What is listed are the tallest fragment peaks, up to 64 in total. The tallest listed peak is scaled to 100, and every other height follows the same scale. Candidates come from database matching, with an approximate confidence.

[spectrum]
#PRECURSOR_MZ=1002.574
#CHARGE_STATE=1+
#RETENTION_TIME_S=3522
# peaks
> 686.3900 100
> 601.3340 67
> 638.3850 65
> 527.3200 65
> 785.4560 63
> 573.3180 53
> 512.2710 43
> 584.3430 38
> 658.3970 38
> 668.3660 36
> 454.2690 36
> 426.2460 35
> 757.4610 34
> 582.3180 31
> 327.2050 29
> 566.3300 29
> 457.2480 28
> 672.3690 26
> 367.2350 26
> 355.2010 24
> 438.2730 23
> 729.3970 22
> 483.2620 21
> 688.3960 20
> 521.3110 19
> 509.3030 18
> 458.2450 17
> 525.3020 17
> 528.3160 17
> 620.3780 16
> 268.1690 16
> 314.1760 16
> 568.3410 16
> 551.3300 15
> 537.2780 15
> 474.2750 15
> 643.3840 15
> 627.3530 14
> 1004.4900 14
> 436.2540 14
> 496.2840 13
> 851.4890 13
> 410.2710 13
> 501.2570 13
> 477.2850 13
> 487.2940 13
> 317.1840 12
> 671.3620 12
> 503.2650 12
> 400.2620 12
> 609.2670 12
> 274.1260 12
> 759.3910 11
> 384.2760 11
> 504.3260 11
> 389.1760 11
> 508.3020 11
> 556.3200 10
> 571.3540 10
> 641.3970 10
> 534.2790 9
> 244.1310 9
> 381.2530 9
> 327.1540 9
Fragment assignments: internal GPL at 268.1690, y3 at 317.1840, internal SGPL at 355.2010, internal GPLV at 367.2350, internal PLVQ at 438.2730, b5-H2O at 458.2450, y5 at 527.3200, y5 13C at 528.3160, y6 at 584.3430, a7 at 658.3970, b7 at 686.3900, a8 at 757.4610, b8 at 785.4560
ID: ALFSGPLVQA
Match probability: 0.99
Mods: none; Formula: C47H75N11O13; Share of listed intensity explained: 32%; Bond coverage: 4 of 9; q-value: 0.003; Species: Homo sapiens; Observed mass: 1001.567 Da; Residues the ladder does not order: A1-S4, P6-L7, Q9-A10

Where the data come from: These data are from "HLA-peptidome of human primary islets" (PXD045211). Sample from Homo sapiens. Sample conditions: material: pancreatic islets; clinical group: non-diabetic donor; treatment: none (untreated); extract: HLA class I-bound peptides (W6/32 immunoprecipitation). Sample preparation did not include digestion with a protease. Instrument | timsTOF SCP.